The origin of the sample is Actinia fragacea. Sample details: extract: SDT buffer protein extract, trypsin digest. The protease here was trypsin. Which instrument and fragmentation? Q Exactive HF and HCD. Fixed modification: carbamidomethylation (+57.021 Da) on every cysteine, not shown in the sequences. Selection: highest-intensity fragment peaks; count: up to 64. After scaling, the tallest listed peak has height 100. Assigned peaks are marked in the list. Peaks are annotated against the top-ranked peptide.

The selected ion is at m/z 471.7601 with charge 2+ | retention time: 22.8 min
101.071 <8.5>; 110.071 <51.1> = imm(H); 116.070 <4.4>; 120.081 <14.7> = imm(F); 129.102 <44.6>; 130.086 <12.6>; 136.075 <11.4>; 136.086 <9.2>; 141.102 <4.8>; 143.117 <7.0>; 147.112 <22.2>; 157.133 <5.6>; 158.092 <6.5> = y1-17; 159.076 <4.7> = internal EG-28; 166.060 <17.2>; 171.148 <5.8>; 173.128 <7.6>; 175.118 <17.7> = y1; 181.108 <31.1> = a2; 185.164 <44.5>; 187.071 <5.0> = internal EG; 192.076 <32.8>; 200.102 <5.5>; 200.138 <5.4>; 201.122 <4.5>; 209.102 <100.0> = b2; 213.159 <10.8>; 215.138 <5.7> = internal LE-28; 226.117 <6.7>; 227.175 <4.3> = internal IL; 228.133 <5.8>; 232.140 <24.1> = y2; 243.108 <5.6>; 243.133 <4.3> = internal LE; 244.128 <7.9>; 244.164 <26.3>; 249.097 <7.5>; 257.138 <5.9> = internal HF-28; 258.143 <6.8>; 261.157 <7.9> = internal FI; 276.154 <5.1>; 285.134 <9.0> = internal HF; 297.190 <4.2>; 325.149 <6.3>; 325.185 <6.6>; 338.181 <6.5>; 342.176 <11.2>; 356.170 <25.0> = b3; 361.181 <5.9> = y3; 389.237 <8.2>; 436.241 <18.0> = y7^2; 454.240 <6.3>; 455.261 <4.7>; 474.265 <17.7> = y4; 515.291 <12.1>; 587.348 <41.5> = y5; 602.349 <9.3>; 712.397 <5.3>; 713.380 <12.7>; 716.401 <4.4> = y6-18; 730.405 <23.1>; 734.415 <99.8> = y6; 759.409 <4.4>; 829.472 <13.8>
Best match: AHFILEGR (confidence 99%)
PTMs: none
Formula: C43H67N13O11
Share of listed intensity explained: 52%
Bond coverage: 7 of 7
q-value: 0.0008
Protein match: Serine/threonine-protein phosphatase (LOC116299393, A0A6P8ID42)
Precursor neutral mass: 941.506 Da